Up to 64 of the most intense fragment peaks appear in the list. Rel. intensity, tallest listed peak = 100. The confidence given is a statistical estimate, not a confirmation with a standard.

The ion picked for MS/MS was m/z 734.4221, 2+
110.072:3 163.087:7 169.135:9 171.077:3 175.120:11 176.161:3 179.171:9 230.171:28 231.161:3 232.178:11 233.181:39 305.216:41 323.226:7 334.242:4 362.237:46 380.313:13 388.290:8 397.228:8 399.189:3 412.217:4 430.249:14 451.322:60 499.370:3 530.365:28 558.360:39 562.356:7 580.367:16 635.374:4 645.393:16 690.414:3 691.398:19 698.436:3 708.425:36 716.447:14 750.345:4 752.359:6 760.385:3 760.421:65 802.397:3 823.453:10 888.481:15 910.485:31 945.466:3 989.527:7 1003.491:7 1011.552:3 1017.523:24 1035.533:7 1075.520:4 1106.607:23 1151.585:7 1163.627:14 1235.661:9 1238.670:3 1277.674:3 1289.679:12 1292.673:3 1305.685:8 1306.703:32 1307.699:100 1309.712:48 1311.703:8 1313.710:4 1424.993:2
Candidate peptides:
- (+304.21)-GPVSDQEK(+304.21) (confidence 99%)
Chemical formula: C51[13C]14H108N12[15N]4O21; Precursor mass error: +4.8 ppm; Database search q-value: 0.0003; Source protein: Diazepam-binding inhibitor-like 5 (Dbil5, O09035); Organism: Mus musculus; Observed mass: 1466.830 Da
Assignments:
305.216 → intact tag
334.242 → a1
362.237 → b1
399.189 → internal PVSD
451.322 → y1
530.365 → a3
558.360 → b3
562.356 → y2-H2O
580.367 → y2
645.393 → b4
690.414 → y3-H2O
691.398 → y3-NH3
708.425 → y3
760.421 → b5
823.453 → y4
888.481 → b6
910.485 → y5
989.527 → a7
1017.523 → b7
1106.607 → y7

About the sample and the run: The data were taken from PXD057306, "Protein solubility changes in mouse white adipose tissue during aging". Source organism: Mus musculus. Sample details: run type: fraction series; material: white adipose tissue; fraction: basic pH reverse phase fraction 19. Peptides were generated by digestion with trypsin. Note that the data were acquired on Q Exactive HF with HCD fragmentation.